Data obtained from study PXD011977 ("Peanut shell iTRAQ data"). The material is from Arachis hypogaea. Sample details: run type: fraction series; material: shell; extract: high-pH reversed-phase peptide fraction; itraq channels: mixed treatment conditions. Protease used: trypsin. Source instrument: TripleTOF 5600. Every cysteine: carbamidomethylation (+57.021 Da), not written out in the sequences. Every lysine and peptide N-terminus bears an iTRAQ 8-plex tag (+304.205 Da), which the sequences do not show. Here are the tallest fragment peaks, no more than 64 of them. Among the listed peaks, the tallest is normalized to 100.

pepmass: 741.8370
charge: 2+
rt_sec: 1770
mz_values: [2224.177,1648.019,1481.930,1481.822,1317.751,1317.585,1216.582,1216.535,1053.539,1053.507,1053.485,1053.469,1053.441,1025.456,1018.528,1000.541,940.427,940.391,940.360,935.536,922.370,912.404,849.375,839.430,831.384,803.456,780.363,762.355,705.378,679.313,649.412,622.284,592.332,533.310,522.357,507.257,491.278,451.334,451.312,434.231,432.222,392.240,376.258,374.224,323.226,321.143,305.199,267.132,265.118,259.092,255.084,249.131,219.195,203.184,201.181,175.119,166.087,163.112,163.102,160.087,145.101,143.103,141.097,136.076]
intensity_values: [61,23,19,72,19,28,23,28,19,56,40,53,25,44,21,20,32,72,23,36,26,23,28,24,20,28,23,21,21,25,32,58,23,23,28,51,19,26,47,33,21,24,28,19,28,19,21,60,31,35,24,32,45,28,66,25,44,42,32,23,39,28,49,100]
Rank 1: SDDGTCLYTF [0.99]
Mods: only the fixed ones; Formula: C57[13C]7H95N14[15N]O23S; Theoretical neutral mass: 1481.6651 Da; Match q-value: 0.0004; Protein's organism: Arachis hypogaea; Measured neutral mass: 1481.659 Da
Peak assignments: 136.076 imm. Y, 166.087 y(1), 267.132 y(2), 392.240 b(1), 622.284 b(3), 679.313 b(4), 762.355 b(5)-H2O, 780.363 b(5), 922.370 b(6)-H2O, 940.391 b(6), 1053.485 b(7), 1216.535 b(8), 1317.585 b(9)